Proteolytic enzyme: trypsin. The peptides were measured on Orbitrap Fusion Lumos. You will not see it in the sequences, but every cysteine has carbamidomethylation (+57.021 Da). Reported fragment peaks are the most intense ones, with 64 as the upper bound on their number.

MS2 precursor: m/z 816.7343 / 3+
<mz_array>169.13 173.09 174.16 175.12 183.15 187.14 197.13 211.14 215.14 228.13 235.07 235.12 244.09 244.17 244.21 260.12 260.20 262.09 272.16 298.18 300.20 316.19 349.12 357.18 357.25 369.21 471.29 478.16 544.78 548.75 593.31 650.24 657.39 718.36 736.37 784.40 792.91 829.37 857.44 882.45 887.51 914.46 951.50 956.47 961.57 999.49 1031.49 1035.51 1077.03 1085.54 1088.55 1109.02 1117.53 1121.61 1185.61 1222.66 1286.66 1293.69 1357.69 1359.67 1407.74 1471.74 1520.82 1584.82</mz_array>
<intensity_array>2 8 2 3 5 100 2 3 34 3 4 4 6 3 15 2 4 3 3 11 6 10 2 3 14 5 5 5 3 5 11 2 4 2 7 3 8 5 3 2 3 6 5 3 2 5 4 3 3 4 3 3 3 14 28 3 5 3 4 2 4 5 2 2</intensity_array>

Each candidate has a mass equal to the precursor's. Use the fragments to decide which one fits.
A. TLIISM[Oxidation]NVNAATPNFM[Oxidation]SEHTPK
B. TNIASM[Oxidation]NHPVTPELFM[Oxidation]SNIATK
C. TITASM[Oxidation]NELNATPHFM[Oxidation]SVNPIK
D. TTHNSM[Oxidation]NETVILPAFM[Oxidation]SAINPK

The answer is C, TITASM[Oxidation]NELNATPHFM[Oxidation]SVNPIK. Matched b and y fragment ions: 3 for A, 0 for B, 20 for C and 2 for D.

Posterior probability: 0.99
Peak identities: 260.20 [y2]; 357.25 [y3]; 471.29 [y4]; 657.39 [y6]; 951.50 [y8]; 1088.55 [y9]; 544.78 [y9^2+]; 1185.61 [y10]; 593.31 [y10^2+]; 1286.66 [y11]; 1357.69 [y12]; 1471.74 [y13]; 736.37 [y13^2+]; 1584.82 [y14]; 792.91 [y14^2+]; 914.46 [y16^2+]; 1031.49 [y18^2+]; 1117.53 [y20^2+]; 215.14 [b2]; 316.19 [b3]; 1121.61 [y10-CH4SO]; 1222.66 [y11-CH4SO]; 1293.69 [y12-CH4SO]; 1407.74 [y13-CH4SO]; 1520.82 [y14-CH4SO]; 784.40 [y14-NH3^2+]; 882.45 [y16-CH4SO^2+]; 999.49 [y18-CH4SO^2+]; 1085.54 [y20-CH4SO^2+]; 1109.02 [y20-NH3^2+]; 197.13 [b2-H2O]; 298.18 [b3-H2O]; 369.21 [b4-H2O]; 187.14 [a2]; 173.09 [TA internal]; 183.15 [PI-CO internal]; 211.14 [PI internal]; 228.13 [LN internal]; 235.07 [SM[Oxidation] internal]; 235.12 [PH internal]; 244.09 [NE internal]; 260.12 [TAS internal]; 262.09 [M[Oxidation]N internal]; 349.12 [SM[Oxidation]N internal]; 357.18 [NEL internal]; 478.16 [SM[Oxidation]NE internal]